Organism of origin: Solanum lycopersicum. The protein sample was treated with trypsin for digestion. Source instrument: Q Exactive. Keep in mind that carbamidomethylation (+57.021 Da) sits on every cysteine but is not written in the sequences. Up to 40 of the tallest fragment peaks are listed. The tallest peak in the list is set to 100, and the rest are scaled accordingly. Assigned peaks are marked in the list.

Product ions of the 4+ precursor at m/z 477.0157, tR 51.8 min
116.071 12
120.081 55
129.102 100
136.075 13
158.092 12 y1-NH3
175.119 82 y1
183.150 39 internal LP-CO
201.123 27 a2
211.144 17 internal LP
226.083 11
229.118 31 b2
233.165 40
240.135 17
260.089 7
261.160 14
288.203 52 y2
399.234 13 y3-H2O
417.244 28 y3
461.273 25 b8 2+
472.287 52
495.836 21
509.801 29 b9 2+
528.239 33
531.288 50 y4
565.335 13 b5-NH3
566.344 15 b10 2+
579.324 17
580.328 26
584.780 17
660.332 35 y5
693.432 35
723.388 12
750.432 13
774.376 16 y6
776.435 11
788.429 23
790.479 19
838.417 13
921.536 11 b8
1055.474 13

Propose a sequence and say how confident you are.
VEKPKPELPINENEIR (0.99)

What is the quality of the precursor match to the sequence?
That is an error of -1.6 ppm, since the calculated m/z is 477.0165.

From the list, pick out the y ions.
y1, y2, y3, y4, y5 and y6.

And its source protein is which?
DNA/RNA-binding protein Alba-like domain-containing protein (A0A3Q7H2J5), residues 310 to 325.